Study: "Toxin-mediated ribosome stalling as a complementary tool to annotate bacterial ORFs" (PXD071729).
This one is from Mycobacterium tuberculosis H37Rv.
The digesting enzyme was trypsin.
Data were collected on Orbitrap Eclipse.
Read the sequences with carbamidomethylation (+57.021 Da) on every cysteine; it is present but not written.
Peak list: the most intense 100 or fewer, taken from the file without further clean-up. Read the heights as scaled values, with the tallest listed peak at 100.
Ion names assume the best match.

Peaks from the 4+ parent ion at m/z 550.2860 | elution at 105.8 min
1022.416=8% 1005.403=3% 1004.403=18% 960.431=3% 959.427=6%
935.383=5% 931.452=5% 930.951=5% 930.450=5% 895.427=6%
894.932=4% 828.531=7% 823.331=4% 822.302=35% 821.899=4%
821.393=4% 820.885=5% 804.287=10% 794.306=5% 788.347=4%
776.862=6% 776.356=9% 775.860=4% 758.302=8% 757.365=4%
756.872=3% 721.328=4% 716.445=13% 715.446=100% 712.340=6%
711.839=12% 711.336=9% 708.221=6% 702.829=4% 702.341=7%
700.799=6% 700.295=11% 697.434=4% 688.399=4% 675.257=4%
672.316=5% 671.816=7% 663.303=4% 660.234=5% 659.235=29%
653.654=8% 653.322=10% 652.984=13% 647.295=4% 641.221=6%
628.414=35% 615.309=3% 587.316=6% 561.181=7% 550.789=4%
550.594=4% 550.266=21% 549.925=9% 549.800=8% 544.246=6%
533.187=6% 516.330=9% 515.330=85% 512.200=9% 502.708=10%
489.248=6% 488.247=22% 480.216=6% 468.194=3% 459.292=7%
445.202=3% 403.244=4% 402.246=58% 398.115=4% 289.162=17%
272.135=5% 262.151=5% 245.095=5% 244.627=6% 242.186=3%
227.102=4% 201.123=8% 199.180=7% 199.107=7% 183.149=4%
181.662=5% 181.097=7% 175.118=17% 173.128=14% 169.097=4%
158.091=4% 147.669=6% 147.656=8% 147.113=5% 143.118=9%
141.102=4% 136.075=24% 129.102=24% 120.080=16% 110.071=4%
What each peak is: [(129.102, "y1-H2O"), (120.080, "imm(F)"), (711.336, "y6"), (459.292, "y4"), (671.816, "y13++"), (544.246, "y10++"), (895.427, "y17++ isotope"), (712.340, "y6 isotope"), (147.113, "y1"), (930.450, "y18++"), (930.951, "y18++ isotope"), (672.316, "y13++ isotope"), (820.885, "b16++"), (931.452, "y18++ 2nd isotope"), (663.303, "y13-NH3++"), (894.932, "y17++"), (821.899, "b16++ 2nd isotope"), (821.393, "b16++ isotope"), (756.872, "y15++"), (242.186, "b2")]
Peptide call: LKPAFEGLAALGGFDDVALQK, carrying a calcium ion in place of two protons (+37.947 Da) at an undetermined site (40%)
Precursor neutral mass: 2197.115 Da